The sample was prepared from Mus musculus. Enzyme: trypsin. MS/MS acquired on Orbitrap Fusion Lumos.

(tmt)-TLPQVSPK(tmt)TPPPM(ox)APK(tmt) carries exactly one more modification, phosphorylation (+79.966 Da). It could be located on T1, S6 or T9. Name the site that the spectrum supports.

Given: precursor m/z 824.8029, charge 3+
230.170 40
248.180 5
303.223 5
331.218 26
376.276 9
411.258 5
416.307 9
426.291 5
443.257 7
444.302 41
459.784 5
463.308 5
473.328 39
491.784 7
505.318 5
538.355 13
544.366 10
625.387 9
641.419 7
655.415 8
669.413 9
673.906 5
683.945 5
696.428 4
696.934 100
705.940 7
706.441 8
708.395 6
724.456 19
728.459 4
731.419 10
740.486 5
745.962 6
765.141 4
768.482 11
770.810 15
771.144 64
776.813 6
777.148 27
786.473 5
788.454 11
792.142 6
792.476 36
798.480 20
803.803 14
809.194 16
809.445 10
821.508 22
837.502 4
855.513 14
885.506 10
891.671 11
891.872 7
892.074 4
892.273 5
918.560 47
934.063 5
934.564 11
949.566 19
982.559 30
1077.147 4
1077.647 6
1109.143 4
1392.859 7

The observation of b8^2+ at 655.415, y10^2+ at 809.445 and b6 at 855.513 is consistent with T9 and inconsistent with S6. T9 accounts for b1 at 331.218, b2 at 444.302 and b6 at 855.513, which T1 cannot do. The site is T9, and the peptide is written (tmt)-TLPQVSPK(tmt)T(ph)PPPM(ox)APK(tmt).

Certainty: very high, 99%
Labelled peaks:
| m/z | ion |
|---|---|
| 376.276 | y1 |
| 473.328 | y2 |
| 544.366 | y3 |
| 788.454 | y5 |
| 885.506 | y6 |
| 443.257 | y6^2+ |
| 982.559 | y7 |
| 491.784 | y7^2+ |
| 809.445 | y10^2+ |
| 331.218 | b1 |
| 444.302 | b2 |
| 669.413 | b4 |
| 768.482 | b5 |
| 855.513 | b6 |
| 655.415 | b8^2+ |
| 724.456 | y5-64 |
| 821.508 | y6-64 |
| 411.258 | y6-64^2+ |
| 918.560 | y7-64 |
| 459.784 | y7-64^2+ |
| 426.291 | b2-18 |
| 837.502 | b6-18 |
| 934.564 | b7-18 |
| 1392.859 | b9-98 |
| 696.934 | b9-98^2+ |
| 303.223 | a1 |
| 416.307 | a2 |
| 641.419 | a4 |
| 740.486 | a5 |
| 792.142 | precursor-98^3+ |
| 230.170 | intact tag |